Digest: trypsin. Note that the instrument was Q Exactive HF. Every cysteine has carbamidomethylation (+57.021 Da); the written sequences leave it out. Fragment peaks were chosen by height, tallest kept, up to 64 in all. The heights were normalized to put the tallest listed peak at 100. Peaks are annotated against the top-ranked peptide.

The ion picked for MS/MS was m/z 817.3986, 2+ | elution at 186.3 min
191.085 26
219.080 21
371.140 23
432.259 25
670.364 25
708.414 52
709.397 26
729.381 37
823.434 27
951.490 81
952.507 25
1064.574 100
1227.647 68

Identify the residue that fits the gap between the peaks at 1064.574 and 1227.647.
With a residue mass of 163.063, tyrosine (Y) matches the gap of 163.073.

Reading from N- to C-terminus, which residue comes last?
Arginine (R).

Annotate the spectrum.
432.26,y4
708.41,y6
823.43,y7
951.49,y8
1064.57,y9
1227.65,y10
219.08,b2
191.09,a2

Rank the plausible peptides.
SMSTYIQDYLGLSR (99%)

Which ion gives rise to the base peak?
The identity of the m/z 1064.574 peak is y9: the last 9 residues (IQDYLGLSR), charge 1+.

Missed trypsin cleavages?
No missed sites.